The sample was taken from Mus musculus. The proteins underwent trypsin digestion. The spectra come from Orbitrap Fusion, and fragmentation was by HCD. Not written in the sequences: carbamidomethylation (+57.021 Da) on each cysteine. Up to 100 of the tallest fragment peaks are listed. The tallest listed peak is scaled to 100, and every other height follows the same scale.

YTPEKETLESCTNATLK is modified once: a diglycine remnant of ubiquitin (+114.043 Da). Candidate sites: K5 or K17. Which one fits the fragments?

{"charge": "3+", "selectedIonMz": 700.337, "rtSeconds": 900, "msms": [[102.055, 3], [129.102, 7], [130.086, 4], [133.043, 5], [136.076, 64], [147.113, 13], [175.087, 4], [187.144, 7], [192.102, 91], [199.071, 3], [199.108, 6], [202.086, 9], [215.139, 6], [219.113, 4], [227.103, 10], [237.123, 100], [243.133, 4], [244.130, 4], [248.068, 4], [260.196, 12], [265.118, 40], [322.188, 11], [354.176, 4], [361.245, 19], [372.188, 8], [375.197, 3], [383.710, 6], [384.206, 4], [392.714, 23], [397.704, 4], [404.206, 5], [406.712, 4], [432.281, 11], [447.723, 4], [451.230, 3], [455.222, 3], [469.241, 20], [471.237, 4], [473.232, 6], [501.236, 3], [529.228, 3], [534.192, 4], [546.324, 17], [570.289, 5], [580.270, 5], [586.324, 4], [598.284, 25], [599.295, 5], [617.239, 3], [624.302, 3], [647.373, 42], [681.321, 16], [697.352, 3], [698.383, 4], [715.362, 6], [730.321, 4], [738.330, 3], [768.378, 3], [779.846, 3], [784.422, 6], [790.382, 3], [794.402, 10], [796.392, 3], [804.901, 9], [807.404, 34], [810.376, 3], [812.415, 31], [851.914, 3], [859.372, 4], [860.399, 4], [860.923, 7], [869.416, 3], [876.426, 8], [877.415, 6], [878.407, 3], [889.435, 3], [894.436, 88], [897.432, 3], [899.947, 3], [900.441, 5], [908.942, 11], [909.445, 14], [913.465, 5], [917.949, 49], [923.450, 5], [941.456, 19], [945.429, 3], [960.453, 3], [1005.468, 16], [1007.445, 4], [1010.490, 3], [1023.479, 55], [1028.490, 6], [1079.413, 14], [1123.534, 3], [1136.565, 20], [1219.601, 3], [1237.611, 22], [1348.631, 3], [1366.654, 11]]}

Answer: K5 (YTPEK[+114.0429]ETLESCTNATLK). With the modification on K5 there is a fit to y6 at 647.373, y8 at 894.436 and y9 at 1023.479; with it on K17 there is not.

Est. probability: 99%
Fragment matches: 102.06: imm(E), 129.10: y1-H2O, 130.09: y1-NH3, 133.04: imm(C(cam)), 136.08: imm(Y), 147.11: y1, 187.14: TL-CO internal, 199.11: TP internal, 215.14: TL internal, 227.10: PE internal, 237.12: a2, 243.13: LE internal, 248.07: SC internal, 260.20: y2, 265.12: b2, 354.18: EK[+114.0429]-H2O internal, 361.25: y3, 372.19: EK[+114.0429] internal, 404.21: y7^2, 432.28: y4, 447.72: y8^2, 451.23: PEK[+114.0429]-H2O internal, 455.22: K[+114.0429]ET-H2O internal, 469.24: PEK[+114.0429] internal, 473.23: K[+114.0429]ET internal, 546.32: y5, 570.29: TPEK[+114.0429] internal, 586.32: K[+114.0429]ETL internal, 598.28: PEK[+114.0429]E internal, 647.37: y6, 790.38: y7-NH3, 796.39: y13-NH3^2, 804.90: y13^2, 807.40: y7, 812.42: PEK[+114.0429]ETL internal, 869.42: y14^2, 876.43: y8-H2O, 877.42: y8-NH3, 894.44: y8, 908.94: y15-H2O^2, 909.45: y15-H2O^2 M+1, 917.95: y15^2, 945.43: b7-H2O, 1005.47: y9-H2O, 1023.48: y9, 1136.57: y10, 1219.60: y11-H2O, 1237.61: y11, 1366.65: y12